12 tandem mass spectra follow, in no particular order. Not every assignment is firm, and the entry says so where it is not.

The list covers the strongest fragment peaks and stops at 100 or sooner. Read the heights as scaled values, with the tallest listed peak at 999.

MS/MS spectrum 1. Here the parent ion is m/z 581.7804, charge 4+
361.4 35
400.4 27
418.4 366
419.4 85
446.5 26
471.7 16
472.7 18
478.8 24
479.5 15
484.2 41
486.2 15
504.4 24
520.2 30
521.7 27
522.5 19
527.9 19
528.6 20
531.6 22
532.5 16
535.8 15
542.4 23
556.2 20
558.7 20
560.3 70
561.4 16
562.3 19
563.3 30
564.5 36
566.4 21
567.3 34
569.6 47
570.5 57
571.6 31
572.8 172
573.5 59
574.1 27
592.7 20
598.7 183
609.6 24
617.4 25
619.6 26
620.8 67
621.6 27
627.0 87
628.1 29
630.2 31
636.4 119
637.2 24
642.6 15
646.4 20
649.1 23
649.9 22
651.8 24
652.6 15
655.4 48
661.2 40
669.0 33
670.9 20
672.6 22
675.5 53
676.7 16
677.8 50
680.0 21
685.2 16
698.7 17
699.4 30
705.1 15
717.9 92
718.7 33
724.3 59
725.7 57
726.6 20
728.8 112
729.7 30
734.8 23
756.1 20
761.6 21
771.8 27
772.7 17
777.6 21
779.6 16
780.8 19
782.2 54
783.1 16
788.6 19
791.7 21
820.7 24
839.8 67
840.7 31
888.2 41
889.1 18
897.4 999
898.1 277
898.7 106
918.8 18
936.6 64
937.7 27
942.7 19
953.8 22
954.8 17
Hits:
  GPDEDHAYNTHVLLDDLGSVR at M+1	0.60
  GPDEDHAYN(+0.98)THVLLDDLGSVR	0.35
Explained peaks under the best match:
m/z 418.4: y4
m/z 646.4: y6
m/z 897.4: b16^2
m/z 717.9: y19-H2O^3
m/z 636.4: b17^3 or y17-H2O^3
m/z 419.4: y4 iso1

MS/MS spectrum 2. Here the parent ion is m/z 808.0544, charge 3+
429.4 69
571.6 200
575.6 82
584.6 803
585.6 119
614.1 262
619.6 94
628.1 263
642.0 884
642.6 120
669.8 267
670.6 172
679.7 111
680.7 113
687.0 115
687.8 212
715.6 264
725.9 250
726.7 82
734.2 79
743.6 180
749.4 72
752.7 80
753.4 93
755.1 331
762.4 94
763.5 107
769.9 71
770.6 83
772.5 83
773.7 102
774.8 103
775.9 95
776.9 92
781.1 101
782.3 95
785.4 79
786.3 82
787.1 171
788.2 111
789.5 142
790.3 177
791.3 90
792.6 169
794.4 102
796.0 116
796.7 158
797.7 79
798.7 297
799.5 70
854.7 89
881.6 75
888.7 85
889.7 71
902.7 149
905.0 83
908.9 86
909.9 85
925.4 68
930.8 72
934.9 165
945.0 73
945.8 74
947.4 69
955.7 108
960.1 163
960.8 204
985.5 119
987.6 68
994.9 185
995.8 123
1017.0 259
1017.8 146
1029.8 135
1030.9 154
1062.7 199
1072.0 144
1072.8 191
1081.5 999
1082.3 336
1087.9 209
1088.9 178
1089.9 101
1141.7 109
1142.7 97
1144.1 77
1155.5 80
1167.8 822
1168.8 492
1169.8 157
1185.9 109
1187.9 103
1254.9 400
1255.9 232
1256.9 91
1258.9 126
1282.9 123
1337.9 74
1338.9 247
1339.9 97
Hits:
  LM(+15.99)EIDSEHLGIPDTEYQSSIK at M+1	0.85
  LM(+15.99)EIDSEHLGIPDTEYQ(+0.98)SSIK	0.10
Chemical formula: C104H165N25O39S | Calculated mass: 2420.1417 Da | Stretches of unproven order: L1-I4, S6-E7, L9-G10, P12-D13, T14-Y16, Q17-K21
Explained peaks under the best match:
m/z 1167.8: y10
m/z 584.6: y10^2
m/z 725.9: y13^2
m/z 794.4: y14^2
m/z 902.7: y16^2
m/z 960.1: y17^2
m/z 571.6: b10^2
m/z 628.1: b11^2
m/z 734.2: b13^2
m/z 930.8: b16^2
m/z 785.4: y14-H2O^2
m/z 1081.5: b19^2 or y19^2
m/z 1168.8: y10 iso1

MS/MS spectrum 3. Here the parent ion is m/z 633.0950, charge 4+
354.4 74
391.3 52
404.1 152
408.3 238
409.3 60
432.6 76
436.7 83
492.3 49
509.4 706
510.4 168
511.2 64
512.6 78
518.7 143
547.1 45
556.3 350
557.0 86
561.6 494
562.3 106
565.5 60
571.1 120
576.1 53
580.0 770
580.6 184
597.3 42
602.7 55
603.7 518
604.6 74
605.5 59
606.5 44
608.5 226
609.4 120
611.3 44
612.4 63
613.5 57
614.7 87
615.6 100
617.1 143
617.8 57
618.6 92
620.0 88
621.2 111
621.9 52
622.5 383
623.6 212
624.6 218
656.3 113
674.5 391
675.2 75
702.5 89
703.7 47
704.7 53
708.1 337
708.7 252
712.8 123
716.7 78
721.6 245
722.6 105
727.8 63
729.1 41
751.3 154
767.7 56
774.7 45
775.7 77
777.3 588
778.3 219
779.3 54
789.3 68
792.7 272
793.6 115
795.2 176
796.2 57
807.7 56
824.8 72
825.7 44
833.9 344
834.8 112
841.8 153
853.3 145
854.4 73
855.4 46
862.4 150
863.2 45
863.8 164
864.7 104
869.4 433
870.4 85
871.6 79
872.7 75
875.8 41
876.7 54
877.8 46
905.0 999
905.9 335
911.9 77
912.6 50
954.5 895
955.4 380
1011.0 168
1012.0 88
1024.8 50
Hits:
  KDGHAVVVGGGYIGLELAAVLTM(+15.99)NK at M+1	0.99
Chemical formula: C112H186N30O34S | Calculated mass: 2527.3468 Da | Stretches of unproven order: K1-V6, G9-Y12, I13-G14, M23-K25
Explained peaks:
m/z 408.3: y3
m/z 622.5: y5
m/z 721.6: y6
m/z 792.7: y7
m/z 862.4: y17^2
m/z 608.5: b6
m/z 404.1: b8^2
m/z 571.1: b12^2
m/z 656.3: b14^2
m/z 712.8: b15^2
m/z 777.3: b16^2
m/z 556.3: b17^3
m/z 869.4: b18^2
m/z 580.0: b18^3
m/z 603.7: b19^3
m/z 954.5: b20^2
m/z 674.5: b21^3
m/z 708.1: b22^3
m/z 391.3: y3-NH3
m/z 618.6: b13-H2O^2
m/z 509.4: y4 or b5
m/z 833.9: y16^2 or b17^2
m/z 1011.0: y20^2 or b21^2
m/z 409.3: y3 iso1
m/z 609.4: b6 iso1
m/z 722.6: y6 iso1
m/z 793.6: y7 iso1

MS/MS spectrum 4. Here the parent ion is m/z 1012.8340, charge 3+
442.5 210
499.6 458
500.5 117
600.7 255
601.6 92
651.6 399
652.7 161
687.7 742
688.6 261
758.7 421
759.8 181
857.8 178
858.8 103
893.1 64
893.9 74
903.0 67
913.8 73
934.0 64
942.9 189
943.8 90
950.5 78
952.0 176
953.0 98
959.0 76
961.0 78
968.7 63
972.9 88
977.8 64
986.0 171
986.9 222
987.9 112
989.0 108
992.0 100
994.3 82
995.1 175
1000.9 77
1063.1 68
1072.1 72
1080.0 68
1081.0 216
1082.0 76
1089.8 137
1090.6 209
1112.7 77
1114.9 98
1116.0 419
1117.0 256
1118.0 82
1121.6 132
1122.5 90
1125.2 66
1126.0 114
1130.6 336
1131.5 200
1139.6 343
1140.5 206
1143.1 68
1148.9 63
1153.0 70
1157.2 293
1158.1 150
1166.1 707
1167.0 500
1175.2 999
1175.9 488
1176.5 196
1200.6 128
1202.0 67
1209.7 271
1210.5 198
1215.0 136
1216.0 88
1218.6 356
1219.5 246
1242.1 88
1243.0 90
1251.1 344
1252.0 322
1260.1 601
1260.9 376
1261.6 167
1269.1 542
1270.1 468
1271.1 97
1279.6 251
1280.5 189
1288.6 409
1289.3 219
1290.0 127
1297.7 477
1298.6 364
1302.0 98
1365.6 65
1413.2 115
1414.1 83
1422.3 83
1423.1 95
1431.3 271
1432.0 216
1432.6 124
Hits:
  AVSSHGTIM(+15.99)TLSSWATSSVEEVASTGPGIR at M+2	0.90
Chemical formula: C128H208N36O47S | Calculated mass: 3033.4713 Da | Stretches of unproven order: A1-L11, S13-S17, P27-R30
Explained peaks:
m/z 442.5: y4
m/z 499.6: y5
m/z 600.7: y6
m/z 687.7: y7
m/z 758.7: y8
m/z 857.8: y9
m/z 986.9: y10
m/z 1116.0: y11
m/z 1215.0: y12
m/z 1302.0: y13
m/z 651.6: y13^2
m/z 1114.9: b11
m/z 1202.0: b12
m/z 1089.8: b21^2
m/z 968.7: y10-H2O
m/z 1365.6: b28-H2O^2
m/z 500.5: y5 iso1
m/z 601.6: y6 iso1
m/z 688.6: y7 iso1
m/z 759.8: y8 iso1
m/z 858.8: y9 iso1
m/z 987.9: y10 iso1
m/z 1117.0: y11 iso1
m/z 1216.0: y12 iso1

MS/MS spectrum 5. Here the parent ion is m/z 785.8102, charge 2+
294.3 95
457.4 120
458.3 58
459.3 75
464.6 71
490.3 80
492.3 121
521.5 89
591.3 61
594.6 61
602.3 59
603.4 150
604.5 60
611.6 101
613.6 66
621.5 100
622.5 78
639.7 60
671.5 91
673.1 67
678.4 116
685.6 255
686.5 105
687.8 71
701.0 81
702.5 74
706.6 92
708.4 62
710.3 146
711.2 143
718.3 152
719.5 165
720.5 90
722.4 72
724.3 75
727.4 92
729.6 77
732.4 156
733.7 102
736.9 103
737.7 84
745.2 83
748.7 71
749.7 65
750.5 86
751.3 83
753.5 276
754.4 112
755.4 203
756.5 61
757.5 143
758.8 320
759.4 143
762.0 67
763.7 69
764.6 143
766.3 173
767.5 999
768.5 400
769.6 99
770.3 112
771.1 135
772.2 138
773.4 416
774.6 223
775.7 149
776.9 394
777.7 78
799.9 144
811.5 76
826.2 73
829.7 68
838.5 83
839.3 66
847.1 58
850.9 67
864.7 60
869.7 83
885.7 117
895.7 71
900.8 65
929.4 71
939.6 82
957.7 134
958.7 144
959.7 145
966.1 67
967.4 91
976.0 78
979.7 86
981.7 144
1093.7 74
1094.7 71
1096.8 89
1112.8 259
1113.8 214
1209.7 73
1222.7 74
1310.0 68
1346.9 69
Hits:
  AEM(+15.99)EDDMELEEGR at M+1	0.45
  AEMEDDM(+15.99)ELEEGR at M+1	0.15
Explained peaks under the best match:
m/z 490.3: y4
m/z 603.4: y5
m/z 732.4: y6
m/z 685.6: y11^2
m/z 838.5: b7
m/z 967.4: b8
m/z 459.3: b4-H2O
m/z 604.5: y5 iso1

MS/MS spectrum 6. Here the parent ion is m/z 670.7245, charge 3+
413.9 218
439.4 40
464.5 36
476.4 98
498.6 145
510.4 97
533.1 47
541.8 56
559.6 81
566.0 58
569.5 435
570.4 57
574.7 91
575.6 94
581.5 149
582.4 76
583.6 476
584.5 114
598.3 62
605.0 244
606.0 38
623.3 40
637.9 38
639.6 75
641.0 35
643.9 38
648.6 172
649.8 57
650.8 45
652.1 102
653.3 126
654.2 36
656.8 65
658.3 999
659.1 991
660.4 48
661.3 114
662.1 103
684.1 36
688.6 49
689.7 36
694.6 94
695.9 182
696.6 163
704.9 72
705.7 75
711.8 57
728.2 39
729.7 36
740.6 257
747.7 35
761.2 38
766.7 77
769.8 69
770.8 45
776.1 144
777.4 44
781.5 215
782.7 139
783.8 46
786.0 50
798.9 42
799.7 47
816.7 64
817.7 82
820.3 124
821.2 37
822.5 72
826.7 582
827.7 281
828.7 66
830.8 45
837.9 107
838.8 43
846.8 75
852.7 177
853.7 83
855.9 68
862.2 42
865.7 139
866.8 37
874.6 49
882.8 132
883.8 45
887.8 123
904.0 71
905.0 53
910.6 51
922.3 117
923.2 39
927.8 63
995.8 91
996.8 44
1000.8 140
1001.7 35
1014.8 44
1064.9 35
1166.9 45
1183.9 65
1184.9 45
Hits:
  IWIGQNGLLSTPAVSAIIR at M+1	0.98
Chemical formula: C92H153N25O25 | Calculated mass: 2008.1469 Da | Stretches of unproven order: I1-L8, S15-R19
Explained peaks:
m/z 559.6: y5
m/z 658.3: y6
m/z 729.7: y7
m/z 826.7: y8
m/z 413.9: y8^2
m/z 927.8: y9
m/z 1014.8: y10
m/z 882.8: b8
m/z 995.8: b9
m/z 498.6: b9^2
m/z 1183.9: b11
m/z 581.5: b5-NH3
m/z 694.6: b6-H2O
m/z 583.6: b11-H2O^2
m/z 852.7: b17-H2O^2
m/z 582.4: b5-NH3 iso1
m/z 827.7: y8 iso1
m/z 883.8: b8 iso1
m/z 996.8: b9 iso1
m/z 1184.9: b11 iso1

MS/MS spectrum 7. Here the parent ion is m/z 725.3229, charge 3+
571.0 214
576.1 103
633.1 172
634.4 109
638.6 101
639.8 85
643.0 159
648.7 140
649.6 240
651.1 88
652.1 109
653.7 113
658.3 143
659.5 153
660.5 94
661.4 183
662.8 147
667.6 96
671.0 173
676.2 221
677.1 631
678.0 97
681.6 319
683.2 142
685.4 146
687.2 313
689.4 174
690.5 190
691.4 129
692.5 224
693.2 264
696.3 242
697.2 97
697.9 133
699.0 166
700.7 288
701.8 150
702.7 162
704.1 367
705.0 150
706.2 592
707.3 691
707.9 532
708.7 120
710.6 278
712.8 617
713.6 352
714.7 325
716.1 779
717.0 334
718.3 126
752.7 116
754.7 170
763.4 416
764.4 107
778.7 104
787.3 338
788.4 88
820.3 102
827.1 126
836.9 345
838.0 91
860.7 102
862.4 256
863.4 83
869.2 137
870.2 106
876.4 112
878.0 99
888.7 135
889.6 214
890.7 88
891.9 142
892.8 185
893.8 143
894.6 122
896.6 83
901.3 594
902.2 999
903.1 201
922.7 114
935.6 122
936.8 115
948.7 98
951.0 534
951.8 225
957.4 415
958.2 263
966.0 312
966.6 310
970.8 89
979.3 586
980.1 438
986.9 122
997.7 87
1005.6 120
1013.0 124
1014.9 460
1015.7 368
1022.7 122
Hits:
  DKQYDLNFKEEN(+0.98)NDGSEK	0.35
  DKQYDLNFKEENN(+0.98)DGSEK	0.20
  DKQYDLN(+0.98)FKEENNDGSEK	0.20
  DKQ(+0.98)YDLNFKEENNDGSEK	0.15
Explained peaks under the best match:
m/z 902.2: y15^2
m/z 966.0: y16^2
m/z 687.2: y17^3
m/z 878.0: b14^2
m/z 706.2: y12^2 or b11^2
m/z 763.4: b6 or b12^2

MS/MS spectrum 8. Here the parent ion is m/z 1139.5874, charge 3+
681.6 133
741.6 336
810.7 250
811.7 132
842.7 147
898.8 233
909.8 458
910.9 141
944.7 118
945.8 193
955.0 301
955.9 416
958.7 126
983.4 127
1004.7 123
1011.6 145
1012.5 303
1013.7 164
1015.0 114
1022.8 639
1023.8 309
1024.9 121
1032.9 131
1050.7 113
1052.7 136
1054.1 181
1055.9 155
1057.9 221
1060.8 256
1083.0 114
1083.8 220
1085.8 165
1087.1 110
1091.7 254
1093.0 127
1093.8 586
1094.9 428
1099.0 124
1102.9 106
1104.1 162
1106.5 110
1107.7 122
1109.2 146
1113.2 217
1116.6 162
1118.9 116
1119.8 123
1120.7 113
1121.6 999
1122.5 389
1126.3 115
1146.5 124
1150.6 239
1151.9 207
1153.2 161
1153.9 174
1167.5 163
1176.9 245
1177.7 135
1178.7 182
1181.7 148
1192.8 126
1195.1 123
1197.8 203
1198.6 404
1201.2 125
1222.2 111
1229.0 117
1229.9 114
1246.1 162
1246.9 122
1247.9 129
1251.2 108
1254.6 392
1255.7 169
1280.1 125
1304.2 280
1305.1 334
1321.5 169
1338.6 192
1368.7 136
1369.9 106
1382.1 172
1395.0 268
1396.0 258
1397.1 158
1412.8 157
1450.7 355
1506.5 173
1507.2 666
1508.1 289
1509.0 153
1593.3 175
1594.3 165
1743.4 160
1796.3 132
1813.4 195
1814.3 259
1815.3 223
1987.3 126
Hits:
  INPLGM(+15.99)VPALETEEDGLLIDSVAIVEYLEEK at M+1	0.65
  IN(+0.98)PLGM(+15.99)VPALETEEDGLLIDSVAIVEYLEEK	0.20
Explained peaks under the best match:
m/z 681.6: y5
m/z 810.7: y6
m/z 1093.8: y9
m/z 1192.8: y10
m/z 1395.0: y12
m/z 1083.0: y19^2
m/z 1338.6: y24^2
m/z 741.6: b7
m/z 1151.9: b11
m/z 898.8: b17^2
m/z 955.0: b18^2
m/z 1506.5: b28^2
m/z 909.8: b9 or y7
m/z 1022.8: y8 or b10
m/z 1197.8: y21^2 or b23^2
m/z 1254.6: b24^2 or y22^2
m/z 811.7: y6 iso1
m/z 1094.9: y9 iso1
m/z 1396.0: y12 iso1

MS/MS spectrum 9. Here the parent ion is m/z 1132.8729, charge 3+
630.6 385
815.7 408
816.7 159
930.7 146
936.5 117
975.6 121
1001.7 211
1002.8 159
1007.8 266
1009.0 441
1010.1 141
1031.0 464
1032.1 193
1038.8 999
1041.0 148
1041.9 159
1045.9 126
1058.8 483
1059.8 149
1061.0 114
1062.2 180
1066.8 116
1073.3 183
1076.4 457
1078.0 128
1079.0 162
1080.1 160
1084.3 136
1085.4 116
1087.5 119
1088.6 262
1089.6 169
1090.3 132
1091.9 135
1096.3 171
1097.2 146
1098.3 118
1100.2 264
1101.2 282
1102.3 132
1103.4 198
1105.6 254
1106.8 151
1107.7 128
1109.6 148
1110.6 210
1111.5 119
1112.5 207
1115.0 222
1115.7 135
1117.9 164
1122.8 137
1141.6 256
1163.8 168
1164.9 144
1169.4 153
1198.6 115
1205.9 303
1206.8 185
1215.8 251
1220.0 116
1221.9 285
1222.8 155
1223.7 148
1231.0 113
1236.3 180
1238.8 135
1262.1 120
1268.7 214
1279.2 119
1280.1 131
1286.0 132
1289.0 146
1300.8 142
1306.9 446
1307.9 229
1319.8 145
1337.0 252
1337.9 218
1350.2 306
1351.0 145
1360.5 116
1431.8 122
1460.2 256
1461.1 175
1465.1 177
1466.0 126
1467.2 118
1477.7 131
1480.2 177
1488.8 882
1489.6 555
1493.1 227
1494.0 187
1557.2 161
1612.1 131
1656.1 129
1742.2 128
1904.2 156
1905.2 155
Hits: unknown

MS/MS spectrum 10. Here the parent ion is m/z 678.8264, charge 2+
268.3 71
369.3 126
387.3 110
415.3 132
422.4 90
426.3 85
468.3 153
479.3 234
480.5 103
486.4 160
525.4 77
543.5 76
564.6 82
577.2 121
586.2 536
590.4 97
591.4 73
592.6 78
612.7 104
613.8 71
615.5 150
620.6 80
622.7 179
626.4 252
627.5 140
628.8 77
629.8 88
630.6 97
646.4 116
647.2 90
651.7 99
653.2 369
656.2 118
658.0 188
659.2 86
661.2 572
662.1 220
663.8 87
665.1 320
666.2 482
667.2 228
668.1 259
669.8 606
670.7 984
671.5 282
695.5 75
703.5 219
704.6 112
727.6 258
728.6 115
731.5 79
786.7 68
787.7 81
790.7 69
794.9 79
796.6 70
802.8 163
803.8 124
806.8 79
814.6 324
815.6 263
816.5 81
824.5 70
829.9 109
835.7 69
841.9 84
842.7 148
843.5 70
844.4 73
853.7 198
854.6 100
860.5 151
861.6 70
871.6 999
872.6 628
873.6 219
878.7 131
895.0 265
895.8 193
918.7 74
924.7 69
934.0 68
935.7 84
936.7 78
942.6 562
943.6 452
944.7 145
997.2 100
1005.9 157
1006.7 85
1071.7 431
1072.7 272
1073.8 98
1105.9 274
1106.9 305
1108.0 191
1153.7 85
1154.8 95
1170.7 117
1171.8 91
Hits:
  VSVEAGSTFGW(+31.99)GK	0.90
Chemical formula: C60H89N15O21 | Calculated mass: 1355.6357 Da | Stretches of unproven order: V1-S2, G12-K13
Explained peaks:
m/z 422.4: y3
m/z 479.3: y4
m/z 626.4: y5
m/z 727.6: y6
m/z 814.6: y7
m/z 871.6: y8
m/z 942.6: y9
m/z 1071.7: y10
m/z 1170.7: y11
m/z 586.2: y11^2
m/z 415.3: b4
m/z 486.4: b5
m/z 543.5: b6
m/z 630.6: b7
m/z 731.5: b8
m/z 878.7: b9
m/z 935.7: b10
m/z 1153.7: b11
m/z 796.6: y7-H2O
m/z 924.7: y9-H2O
m/z 268.3: b3-H2O
m/z 468.3: b5-H2O
m/z 525.4: b6-H2O
m/z 860.5: b9-H2O
m/z 387.3: a4
m/z 669.8: precursor-H2O^2
m/z 480.5: y4 iso1
m/z 728.6: y6 iso1
m/z 872.6: y8 iso1
m/z 1072.7: y10 iso1
m/z 1171.8: y11 iso1

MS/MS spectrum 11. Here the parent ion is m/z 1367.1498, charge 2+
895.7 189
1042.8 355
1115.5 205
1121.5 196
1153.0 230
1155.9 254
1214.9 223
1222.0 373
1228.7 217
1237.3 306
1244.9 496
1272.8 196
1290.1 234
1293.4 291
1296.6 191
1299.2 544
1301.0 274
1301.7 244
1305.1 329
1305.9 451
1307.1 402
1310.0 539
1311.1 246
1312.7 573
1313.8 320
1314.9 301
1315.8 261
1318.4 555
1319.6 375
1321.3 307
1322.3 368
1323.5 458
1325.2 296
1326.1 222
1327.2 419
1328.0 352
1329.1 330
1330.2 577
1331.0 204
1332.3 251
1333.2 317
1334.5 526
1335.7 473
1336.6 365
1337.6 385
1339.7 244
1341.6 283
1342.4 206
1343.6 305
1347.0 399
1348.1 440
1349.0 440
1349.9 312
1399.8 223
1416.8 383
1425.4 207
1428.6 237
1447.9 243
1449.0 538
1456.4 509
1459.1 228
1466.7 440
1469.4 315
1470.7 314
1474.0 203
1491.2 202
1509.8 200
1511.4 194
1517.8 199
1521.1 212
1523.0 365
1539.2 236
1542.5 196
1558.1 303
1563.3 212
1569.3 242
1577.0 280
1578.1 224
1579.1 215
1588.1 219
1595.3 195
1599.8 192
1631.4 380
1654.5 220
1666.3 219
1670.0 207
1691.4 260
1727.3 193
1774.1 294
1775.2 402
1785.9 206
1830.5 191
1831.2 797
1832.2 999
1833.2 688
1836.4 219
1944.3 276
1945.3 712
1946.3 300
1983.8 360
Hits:
  FPGMGAQVLGPNDEYLFQFQDTTR at M+2	0.50
Explained peaks:
m/z 1318.4: y10
m/z 1447.9: y11
m/z 1319.6: y10 iso1

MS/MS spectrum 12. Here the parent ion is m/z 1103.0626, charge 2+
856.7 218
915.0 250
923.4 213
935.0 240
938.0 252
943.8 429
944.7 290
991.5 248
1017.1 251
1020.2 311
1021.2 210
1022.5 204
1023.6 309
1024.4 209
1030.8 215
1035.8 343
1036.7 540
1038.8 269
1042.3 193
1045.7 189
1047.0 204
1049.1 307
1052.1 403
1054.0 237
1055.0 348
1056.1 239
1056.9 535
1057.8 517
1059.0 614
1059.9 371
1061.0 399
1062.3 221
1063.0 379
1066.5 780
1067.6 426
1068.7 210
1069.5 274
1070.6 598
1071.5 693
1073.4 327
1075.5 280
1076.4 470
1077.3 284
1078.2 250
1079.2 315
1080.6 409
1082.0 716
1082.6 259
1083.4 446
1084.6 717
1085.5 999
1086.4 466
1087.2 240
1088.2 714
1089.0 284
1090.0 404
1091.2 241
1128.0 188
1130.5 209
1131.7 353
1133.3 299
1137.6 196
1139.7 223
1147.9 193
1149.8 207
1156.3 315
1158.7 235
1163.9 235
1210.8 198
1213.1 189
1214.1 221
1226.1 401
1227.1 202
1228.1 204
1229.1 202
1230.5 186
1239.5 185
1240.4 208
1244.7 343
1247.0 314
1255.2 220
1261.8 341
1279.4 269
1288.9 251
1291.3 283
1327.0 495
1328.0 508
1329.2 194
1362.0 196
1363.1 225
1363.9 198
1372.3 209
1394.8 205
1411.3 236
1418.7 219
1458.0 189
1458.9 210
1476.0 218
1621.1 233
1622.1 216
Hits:
  QVQEVYMGNVLSSGLGQAPAR at M+1	0.50
Explained peaks:
m/z 856.7: y9
m/z 943.8: y10
m/z 1056.9: y11
m/z 1327.0: y14
m/z 1458.0: y15
m/z 1621.1: y16
m/z 1261.8: b11
m/z 1038.8: y20^2 or y11-H2O
m/z 944.7: y10 iso1
m/z 1328.0: y14 iso1
m/z 1458.9: y15 iso1
m/z 1622.1: y16 iso1

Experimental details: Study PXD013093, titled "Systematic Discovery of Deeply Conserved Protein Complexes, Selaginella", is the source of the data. In terms of species, the sample is from Selaginella moellendorffii. Protease for the digest: trypsin. Mass spectrometer: Orbitrap Fusion Lumos. Expect fragment mass errors of up to 0.5 m/z.